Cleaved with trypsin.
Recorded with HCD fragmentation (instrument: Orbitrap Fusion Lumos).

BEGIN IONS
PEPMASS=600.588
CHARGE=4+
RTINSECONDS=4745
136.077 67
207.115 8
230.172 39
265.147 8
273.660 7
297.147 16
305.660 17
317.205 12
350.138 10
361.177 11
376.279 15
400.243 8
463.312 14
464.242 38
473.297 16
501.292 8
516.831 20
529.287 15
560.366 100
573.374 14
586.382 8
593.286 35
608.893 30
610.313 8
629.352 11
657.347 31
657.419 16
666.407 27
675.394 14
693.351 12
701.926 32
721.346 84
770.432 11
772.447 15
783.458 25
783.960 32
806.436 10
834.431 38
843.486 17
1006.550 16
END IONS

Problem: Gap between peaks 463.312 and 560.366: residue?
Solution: A gap of 97.054 fits proline (P), residue mass 97.053.

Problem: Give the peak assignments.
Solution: 376.279 = y1 | 463.312 = y2 | 560.366 = y3 | 675.394 = y4 | 516.831 = y5^2+ | 573.374 = y6^2+ | 608.893 = y7^2+ | 666.407 = y8^2+ | 701.926 = y9^2+ | 783.458 = y10^2+ | 317.205 = b1 | 464.242 = b2 | 593.286 = b3 | 721.346 = b4 | 834.431 = b5 | 400.243 = b2-CH4SO | 529.287 = b3-CH4SO | 657.347 = b4-CH4SO | 770.432 = b5-CH4SO | 693.351 = a4 | 806.436 = a5 | 350.138 = int YAD | 473.297 = int K(+229.16)D | 586.382 = int IK(+229.16)D | 657.419 = int DAIK(+229.16) | 136.077 = imm. Y | 230.172 = intact tag | 783.960 = y10^2+ M+1

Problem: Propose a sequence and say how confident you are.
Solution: (+229.16)-SM(+15.99)EQIYADAIK(+229.16)DPSK(+229.16) (prob. 0.99)

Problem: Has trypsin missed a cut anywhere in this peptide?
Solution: The sequence shows 1: after K11.

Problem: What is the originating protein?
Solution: CO-methylating acetyl-CoA synthase (Dhaf_2797, B8FXA2), residues 2 to 16.